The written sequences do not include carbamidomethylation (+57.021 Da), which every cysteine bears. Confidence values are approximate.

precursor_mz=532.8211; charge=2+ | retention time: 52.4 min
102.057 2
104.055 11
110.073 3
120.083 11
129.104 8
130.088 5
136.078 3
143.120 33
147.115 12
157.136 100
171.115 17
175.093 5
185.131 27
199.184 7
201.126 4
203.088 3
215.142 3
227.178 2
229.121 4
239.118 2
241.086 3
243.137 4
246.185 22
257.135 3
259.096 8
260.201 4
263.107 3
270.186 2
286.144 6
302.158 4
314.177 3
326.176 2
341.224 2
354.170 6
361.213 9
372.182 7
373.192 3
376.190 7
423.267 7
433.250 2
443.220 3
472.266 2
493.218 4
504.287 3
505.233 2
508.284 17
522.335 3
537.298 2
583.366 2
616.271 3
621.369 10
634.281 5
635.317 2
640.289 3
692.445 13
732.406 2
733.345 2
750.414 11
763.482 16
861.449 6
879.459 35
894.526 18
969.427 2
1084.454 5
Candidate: AVMAGLVYIK
Match confidence: very strong
Runners-up: none
Formula: C50H85N11O12S | Bonds covered: 7 of 9 | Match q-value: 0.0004 | Species: Brochothrix thermosphacta | Precursor neutral mass: 1063.628 Da
Peak identities: [(143.12, "a2"), (894.53, "y8"), (171.12, "b2"), (763.48, "y7"), (692.45, "y6"), (147.12, "y1"), (104.06, "imm(M)"), (129.10, "y1-H2O"), (423.27, "y3"), (130.09, "y1-NH3"), (302.16, "b3"), (260.20, "y2"), (136.08, "imm(Y)"), (373.19, "b4"), (522.34, "y4"), (341.22, "internal-AGLV"), (270.19, "internal-GLV"), (433.25, "internal-GLVY")]
Probable second peptide in the scan: AIEEIFDVK (2+, m/z 532.30): b2 185.13, y2 246.19, b3 314.18, y3 361.21, b4 443.22, y4 508.28, y5 621.37, y6 750.41, y7 879.46

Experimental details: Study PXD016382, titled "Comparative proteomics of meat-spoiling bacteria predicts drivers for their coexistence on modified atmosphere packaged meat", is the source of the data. The sample: material: bacterial cells; medium: meat simulation medium; time: exponential growth phase. Cleavage enzyme: trypsin. The instrument was Q Exactive HF-X, and the fragmentation method was HCD.